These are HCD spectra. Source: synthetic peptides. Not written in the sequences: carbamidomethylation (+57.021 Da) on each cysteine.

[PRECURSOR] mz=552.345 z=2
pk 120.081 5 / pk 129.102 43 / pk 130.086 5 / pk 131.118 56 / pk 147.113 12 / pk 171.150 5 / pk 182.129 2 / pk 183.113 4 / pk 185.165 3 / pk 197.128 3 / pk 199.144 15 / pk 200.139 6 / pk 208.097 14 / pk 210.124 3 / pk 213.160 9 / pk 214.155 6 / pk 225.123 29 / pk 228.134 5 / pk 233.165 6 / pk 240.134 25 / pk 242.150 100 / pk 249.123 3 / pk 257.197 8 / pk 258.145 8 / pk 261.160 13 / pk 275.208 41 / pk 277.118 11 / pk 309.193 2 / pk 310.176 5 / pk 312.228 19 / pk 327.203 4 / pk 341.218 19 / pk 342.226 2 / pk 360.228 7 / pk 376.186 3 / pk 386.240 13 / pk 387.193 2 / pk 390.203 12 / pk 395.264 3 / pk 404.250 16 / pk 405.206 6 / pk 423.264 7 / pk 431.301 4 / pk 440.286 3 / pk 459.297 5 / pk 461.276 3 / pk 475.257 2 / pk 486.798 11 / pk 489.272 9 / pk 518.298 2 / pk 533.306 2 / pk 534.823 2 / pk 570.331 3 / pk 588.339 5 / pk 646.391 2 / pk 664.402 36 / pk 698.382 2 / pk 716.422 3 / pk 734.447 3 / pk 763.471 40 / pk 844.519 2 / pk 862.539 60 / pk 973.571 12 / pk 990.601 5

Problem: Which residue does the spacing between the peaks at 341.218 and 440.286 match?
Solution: The interval measures 99.068 and matches valine (V), residue mass 99.068.

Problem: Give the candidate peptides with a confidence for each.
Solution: LQVVLFEKK (prob. 99%)

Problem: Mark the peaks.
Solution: 120.081 is immonium F, 129.102 is y1-H2O, 130.086 is y1-NH3, 147.113 is y1, 171.150 is int. VV-CO, 185.165 is int. VL-CO, 199.144 is int. VV, 200.139 is int. QV-CO, 213.160 is int. VL, 214.155 is a2, 225.123 is b2-NH3, 228.134 is int. QV, 233.165 is int. LF-CO, 240.134 is int. EK-H2O, 242.150 is b2, 249.123 is int. FE-CO, 257.197 is y2-H2O, 258.145 is int. EK, 261.160 is int. LF, 275.208 is y2, 277.118 is int. FE, 312.228 is int. VVL, 327.203 is int. QVV, 341.218 is b3, 360.228 is int. VLF, 386.240 is y3-H2O, 390.203 is int. LFE, 404.250 is y3, 423.264 is b4-NH3, 440.286 is b4, 459.297 is int. VVLF, 486.798 is y8-H2O++, 489.272 is int. VLFE, 518.298 is int. LFEK, 533.306 is y4-H2O, 646.391 is y5-H2O, 664.402 is y5, 763.471 is y6, 862.539 is y7, 973.571 is y8-NH3, 990.601 is y8

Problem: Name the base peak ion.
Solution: The peak at m/z 242.150 belongs to b2, i.e. the first 2 residues (LQ), charge 1+.

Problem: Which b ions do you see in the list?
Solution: b2, b3 and b4.